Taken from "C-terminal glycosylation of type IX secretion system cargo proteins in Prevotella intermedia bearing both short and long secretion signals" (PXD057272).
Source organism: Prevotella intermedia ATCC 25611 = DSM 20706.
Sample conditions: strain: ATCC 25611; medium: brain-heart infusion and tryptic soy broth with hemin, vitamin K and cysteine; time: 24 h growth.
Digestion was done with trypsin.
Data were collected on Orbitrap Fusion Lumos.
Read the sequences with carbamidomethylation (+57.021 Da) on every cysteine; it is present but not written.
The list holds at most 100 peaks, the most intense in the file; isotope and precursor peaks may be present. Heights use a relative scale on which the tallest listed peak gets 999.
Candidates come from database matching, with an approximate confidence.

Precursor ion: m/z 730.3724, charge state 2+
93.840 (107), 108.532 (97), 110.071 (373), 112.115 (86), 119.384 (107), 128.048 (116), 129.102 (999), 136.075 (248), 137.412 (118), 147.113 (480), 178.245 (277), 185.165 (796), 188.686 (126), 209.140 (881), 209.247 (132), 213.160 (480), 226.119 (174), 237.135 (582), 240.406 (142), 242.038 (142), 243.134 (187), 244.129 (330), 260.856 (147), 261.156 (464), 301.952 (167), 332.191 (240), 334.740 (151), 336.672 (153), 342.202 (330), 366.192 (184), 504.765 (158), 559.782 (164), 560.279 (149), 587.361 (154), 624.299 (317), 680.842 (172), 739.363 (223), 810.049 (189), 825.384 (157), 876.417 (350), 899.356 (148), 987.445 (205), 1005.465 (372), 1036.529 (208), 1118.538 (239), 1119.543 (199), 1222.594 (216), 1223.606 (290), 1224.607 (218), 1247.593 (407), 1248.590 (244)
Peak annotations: 147.113 -> y1+, 261.156 -> y2+, 739.363 -> y6+, 876.417 -> y7+, 1005.465 -> y8+, 1118.538 -> y9+, 559.782 -> y9++, 1247.593 -> y10+, 624.299 -> y10++, 680.842 -> y11++, 213.160 -> b2+, 342.202 -> b3+, 1036.529 -> b9+, 129.102 -> y1-H2O+, 244.129 -> y2-NH3+, 987.445 -> y8-H2O+, 185.165 -> a2+, 243.134 -> int(LE), 110.071 -> H immonium, 136.075 -> Y immonium, 560.279 -> y9++ M+1, 1119.543 -> y9+ M+1, 1248.590 -> y10+ M+1
Potential peptides:
  VLELEHDSLYNK: 0.99
Modifications: none
Molecular formula: C65H102N16O22
Backbone bonds with an ion: 9 of 11
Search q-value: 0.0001
Protein: Transcription termination/antitermination protein NusA (nusA, A0A0H5AZ70)
Protein positions: 127-138
Protein's organism: Prevotella intermedia
Neutral mass: 1458.730 Da
Stretches of unproven order: D7-L9